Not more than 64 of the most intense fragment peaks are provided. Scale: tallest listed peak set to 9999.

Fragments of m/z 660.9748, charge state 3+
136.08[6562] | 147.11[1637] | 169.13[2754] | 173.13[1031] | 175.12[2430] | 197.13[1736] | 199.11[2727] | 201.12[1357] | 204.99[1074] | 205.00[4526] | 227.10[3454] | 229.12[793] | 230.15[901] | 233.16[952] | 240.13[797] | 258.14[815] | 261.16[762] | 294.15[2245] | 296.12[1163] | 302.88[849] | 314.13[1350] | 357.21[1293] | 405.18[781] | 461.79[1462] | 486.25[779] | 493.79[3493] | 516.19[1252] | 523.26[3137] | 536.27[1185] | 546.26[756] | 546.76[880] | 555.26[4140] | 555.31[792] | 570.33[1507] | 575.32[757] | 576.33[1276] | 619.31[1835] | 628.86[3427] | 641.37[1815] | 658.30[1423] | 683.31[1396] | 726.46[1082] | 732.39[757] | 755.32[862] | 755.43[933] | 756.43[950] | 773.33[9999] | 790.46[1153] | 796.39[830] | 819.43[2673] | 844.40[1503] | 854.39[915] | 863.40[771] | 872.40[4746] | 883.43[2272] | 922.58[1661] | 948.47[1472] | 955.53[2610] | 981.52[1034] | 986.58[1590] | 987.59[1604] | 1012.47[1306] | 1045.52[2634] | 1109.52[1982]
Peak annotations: 147.11 y1 | 294.15 y2 | 536.27 y4 | 683.31 y5 | 796.39 y6 | 883.43 y7 | 1012.47 y8 | 1109.52 y9 | 555.26 y9++ | 258.14 b2 | 357.21 b3 | 486.25 b4 | 658.30 b6 | 773.33 b7 | 872.40 b8 | 405.18 y3-H2O | 619.31 y5-CH4SO | 732.39 y6-CH4SO | 819.43 y7-CH4SO | 948.47 y8-CH4SO | 1045.52 y9-CH4SO | 523.26 y9-CH4SO++ | 546.26 y9-H2O++ | 240.13 b2-H2O | 755.32 b7-H2O | 854.39 b8-H2O | 230.15 a2 | 844.40 a8 | 296.12 PES-H2O internal | 314.13 PES internal | 546.76 y9-H2O++ isotope
Assignment: KEVEGDDVPESIM(ox)LEM(ox)K
Conf.: 99%
Chemical formula: C82H137N19O33S2
Monoisotopic mass: 1979.9068 Da
Precursor mass error: -2.1 ppm
Bond coverage: 13 of 16
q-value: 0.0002
Protein match: Heterogeneous nuclear ribonucleoprotein U-like protein 2 (Hnrnpul2, Q00PI9)
Taxon: Mus musculus
Measured neutral mass: 1979.903 Da

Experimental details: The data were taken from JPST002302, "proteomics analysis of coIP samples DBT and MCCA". Organism of origin: Mus musculus. Sample details: genotype: wild type; treatment: anti-MCCA antibody pull-down. Digested with trypsin. Fragment spectra were generated by HCD and measured on Q Exactive.